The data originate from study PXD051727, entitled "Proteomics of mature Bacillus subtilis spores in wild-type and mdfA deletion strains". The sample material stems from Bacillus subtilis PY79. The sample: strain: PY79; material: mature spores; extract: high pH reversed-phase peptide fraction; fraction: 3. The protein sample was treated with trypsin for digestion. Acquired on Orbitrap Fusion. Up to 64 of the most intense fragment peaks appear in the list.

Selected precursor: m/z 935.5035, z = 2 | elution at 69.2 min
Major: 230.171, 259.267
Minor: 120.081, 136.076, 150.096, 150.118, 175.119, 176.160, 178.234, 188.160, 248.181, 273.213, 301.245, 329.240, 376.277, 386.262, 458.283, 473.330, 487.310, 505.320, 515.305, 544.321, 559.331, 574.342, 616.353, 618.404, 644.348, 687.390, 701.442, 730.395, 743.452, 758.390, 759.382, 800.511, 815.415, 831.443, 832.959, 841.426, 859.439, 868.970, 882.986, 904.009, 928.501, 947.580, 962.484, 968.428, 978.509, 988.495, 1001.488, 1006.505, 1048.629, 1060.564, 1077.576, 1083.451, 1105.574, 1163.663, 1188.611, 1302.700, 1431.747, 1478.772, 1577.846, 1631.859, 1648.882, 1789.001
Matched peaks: y1 +K(tmt) at 376.277; y2 +E at 505.320; y3 +L at 618.404; b1 +(tmt)-V at 329.240; b2 +G at 386.262; b3 +E at 515.305; b4 +E at 644.348; b5 +N at 758.390; b6 +T at 859.439; b7 +F at 1006.505; b8 +V at 1105.574; y4-CH4SO at 701.442; y5-CH4SO at 800.511; y6-CH4SO at 947.580; y7-CH4SO at 1048.629; b6-H2O at 841.426; b7-H2O at 988.495; b9-CH4SO at 1188.611; a1 at 301.245; a3 at 487.310; a4 at 616.353; a5 at 730.395; a6 at 831.443; a7 at 978.509; a8 at 1077.576; imm(F) at 120.081; cleaved tag at 230.171
Peptide call: (tmt)-VGEENTFVM(ox)LEK(tmt), 0.99
Modifications: a TMT 6/10/11-plex tag on the N-terminus, oxidation on M9 and a TMT 6/10/11-plex tag on K12
Elemental formula: C77[13C]8H138N16[15N]2O26S
Monoisotopic mass: 1868.9959 Da
Error: -1.9 ppm
Matched intensity: 49%
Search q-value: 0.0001
Protein match: Putative monooxygenase YcnE (ycnE, P94425)
Location: 44-55
Species: Bacillus subtilis
Observed mass: 1868.992 Da
Stretches of unproven order: none